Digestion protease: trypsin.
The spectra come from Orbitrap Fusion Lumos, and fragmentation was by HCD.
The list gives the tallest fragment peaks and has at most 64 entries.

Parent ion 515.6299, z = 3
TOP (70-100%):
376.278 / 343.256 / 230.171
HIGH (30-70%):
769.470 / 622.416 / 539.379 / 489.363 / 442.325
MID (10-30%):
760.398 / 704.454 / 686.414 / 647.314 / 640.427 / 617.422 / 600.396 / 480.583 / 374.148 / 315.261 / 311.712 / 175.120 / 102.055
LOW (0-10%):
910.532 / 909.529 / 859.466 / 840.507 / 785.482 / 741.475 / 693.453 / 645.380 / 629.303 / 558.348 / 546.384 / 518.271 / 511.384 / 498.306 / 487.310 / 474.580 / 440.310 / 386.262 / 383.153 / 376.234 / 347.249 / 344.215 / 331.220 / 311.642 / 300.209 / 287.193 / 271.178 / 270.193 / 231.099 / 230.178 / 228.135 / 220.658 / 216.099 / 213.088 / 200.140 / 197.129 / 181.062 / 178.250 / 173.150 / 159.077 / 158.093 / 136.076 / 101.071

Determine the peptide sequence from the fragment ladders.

The precursor sits at m/z 515.6299 with charge 3+, so the neutral mass is 1543.868 Da.

y ladder, read from the C-terminal end, beginning with water plus a proton (19.018):
y1 175.120: +156.102 = R
y 518.271: +343.151 = residues left unassigned
y 647.314: +129.043 = E
y 760.398: +113.084 = L/I
y 859.466: +99.068 = V
Interval from the last y ion to the full peptide (MH+): 685.41 = residues left unassigned

We read the b series from the N-terminus, starting from a proton (1.007):
b1 343.256: +342.249 = L/I with the terminal +229.16
b2 442.325: +99.069 = V
b3 539.379: +97.054 = P
b4 686.414: +147.035 = M(+15.99)
b5 785.482: +99.068 = V

Together the steps give [+229.1629]-LVPM[+15.9949]VLE{343.151}R, with each open stretch written as its mass. Leu and Ile weigh the same, so both are written L.

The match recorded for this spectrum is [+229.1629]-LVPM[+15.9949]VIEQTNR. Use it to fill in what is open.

The gap of 343.151 is QTN, calculated 343.149.
Total: 1543.860 Da calculated, 1543.868 Da from the precursor.

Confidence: almost certain
Annotation:
- Imm-Q, 101.071
- Imm-E, 102.055
- y1-NH3, 158.093
- y1, 175.120
- intact tag, 230.171
- a1, 315.261
- b1, 343.256
- b2, 442.325
- a3, 511.384
- y4, 518.271
- b3, 539.379
- b4-CH4SO, 622.416
- y5-H2O, 629.303
- y5, 647.314
- b4, 686.414
- y6, 760.398
- b5, 785.482
- y7, 859.466